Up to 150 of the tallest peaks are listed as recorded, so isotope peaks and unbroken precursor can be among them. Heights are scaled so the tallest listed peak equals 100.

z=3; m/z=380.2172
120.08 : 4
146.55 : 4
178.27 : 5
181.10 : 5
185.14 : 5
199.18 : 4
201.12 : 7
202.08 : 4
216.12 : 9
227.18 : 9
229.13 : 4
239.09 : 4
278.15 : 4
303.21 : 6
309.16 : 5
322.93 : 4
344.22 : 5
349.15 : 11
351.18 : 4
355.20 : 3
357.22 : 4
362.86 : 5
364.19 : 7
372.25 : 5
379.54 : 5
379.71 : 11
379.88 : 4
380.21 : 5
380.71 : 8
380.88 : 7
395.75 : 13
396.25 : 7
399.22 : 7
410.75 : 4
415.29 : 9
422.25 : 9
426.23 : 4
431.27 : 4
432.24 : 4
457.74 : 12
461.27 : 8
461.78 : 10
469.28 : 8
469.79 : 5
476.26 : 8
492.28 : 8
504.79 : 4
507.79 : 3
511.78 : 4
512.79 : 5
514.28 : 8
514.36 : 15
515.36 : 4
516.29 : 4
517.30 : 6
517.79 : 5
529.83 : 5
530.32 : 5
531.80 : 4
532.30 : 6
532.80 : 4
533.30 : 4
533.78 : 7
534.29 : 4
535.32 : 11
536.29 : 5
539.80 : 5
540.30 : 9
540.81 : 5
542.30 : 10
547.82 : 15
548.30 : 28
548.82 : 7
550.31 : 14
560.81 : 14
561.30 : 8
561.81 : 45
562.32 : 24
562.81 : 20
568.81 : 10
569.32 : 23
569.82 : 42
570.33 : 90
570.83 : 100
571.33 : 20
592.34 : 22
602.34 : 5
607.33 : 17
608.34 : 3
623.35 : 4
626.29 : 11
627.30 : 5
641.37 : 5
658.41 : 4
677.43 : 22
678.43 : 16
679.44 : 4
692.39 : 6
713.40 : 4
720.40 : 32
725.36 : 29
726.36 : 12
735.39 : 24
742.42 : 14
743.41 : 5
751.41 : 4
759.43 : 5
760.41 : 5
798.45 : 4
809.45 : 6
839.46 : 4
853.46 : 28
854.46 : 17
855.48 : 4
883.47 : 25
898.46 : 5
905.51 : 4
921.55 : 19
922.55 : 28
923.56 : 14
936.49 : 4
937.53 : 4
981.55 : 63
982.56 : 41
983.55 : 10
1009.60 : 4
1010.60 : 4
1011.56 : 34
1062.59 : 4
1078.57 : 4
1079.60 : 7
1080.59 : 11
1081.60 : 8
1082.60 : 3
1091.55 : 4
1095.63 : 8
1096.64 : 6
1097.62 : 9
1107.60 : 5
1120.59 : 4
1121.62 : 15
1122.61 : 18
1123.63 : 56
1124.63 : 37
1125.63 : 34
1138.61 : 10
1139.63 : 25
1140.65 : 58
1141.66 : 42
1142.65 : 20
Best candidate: NSFPYVKKR
Confidence: confident
Competing matches: -
Elemental formula: C53H83N15O13
Calculated monoisotopic mass: 1137.6295 Da
Precursor error: +0.3 ppm
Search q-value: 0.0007
Protein match: Dedicator of cytokinesis protein 11 (DOCK11, Q5JSL3)
Location: 1893-1901
Protein's organism: Homo sapiens
Stretches of unproven order: none
Peak labels: 981.55 (c8); 569.82 (prec^2); 982.56 (c8 iso1); 725.36 (c6); 853.46 (c7); 922.55 (z7+1); 677.43 (z5); 921.55 (z7); 854.46 (c7 iso1); 678.43 (z5+1); 514.36 (z4); 923.56 (z7+1 iso1); 395.75 (y6^2); 726.36 (c6 iso1); 349.15 (b3); 626.29 (c5); 983.55 (c8 iso2); 461.78 (z7^2 iso1); 415.29 (z3); 461.27 (z7^2); 469.28 (y7^2); 396.25 (y6^2 iso1); 303.21 (y2); 512.79 (y8^2); 627.30 (c5 iso1); 515.36 (z4+1); 202.08 (b2); 504.79 (z8^2); 679.44 (z5+1 iso1); 120.08 (immonium F)

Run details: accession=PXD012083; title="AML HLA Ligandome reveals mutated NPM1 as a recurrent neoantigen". Sample species: Homo sapiens. Digestion enzyme: none used. The peptide ions were fragmented by EThcD.